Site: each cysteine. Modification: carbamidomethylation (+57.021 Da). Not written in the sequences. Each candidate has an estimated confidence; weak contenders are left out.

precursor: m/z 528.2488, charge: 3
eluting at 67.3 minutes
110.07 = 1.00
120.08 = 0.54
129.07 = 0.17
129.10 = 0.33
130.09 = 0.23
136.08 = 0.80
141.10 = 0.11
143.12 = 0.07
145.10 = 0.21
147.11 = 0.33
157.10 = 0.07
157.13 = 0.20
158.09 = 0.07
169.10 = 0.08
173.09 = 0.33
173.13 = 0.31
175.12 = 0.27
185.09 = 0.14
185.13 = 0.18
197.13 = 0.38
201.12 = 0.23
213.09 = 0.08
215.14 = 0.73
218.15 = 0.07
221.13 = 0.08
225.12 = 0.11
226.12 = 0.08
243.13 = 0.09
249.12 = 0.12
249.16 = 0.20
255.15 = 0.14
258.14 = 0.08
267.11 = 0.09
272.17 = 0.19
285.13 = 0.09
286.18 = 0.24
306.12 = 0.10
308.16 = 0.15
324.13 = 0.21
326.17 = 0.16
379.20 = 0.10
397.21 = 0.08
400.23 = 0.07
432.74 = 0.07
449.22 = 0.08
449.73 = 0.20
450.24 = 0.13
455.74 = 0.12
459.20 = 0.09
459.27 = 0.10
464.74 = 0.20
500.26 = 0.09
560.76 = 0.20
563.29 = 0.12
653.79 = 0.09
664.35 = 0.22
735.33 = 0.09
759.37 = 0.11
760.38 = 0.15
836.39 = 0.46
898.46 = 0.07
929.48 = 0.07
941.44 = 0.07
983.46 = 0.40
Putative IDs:
#1 IYGEHFGDTYQPR	0.99
PTMs: none
Theoretical neutral mass: 1581.7212 Da
Explained intensity: 42%
Source protein: ACid Phosphatase family (acp-5, Q19390)
Species: Caenorhabditis elegans
Observed mass: 1581.725 Da
Residues the ladder does not order: G3-E4, G7-D8
Peak identities: 175.12 y1 | 272.17 y2 | 400.23 y3 | 563.29 y4 | 664.35 y5 | 836.39 y7 | 983.46 y8 | 560.76 y9++ | 653.79 y11++ | 735.33 y12++ | 158.09 y1-NH3 | 255.15 y2-NH3 | 249.16 a2 | 306.12 int GEH-H2O | 324.13 int GEH | 110.07 immonium H | 120.08 immonium F | 136.08 immonium Y

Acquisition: The study's record names Caenorhabditis elegans and Homo sapiens. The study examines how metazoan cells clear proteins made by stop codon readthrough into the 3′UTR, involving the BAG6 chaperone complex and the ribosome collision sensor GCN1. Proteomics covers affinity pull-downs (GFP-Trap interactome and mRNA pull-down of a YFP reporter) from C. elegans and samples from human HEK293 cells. The proteins had been digested by trypsin. Mass spectrometer: Q Exactive HF. Fragmentation method: HCD.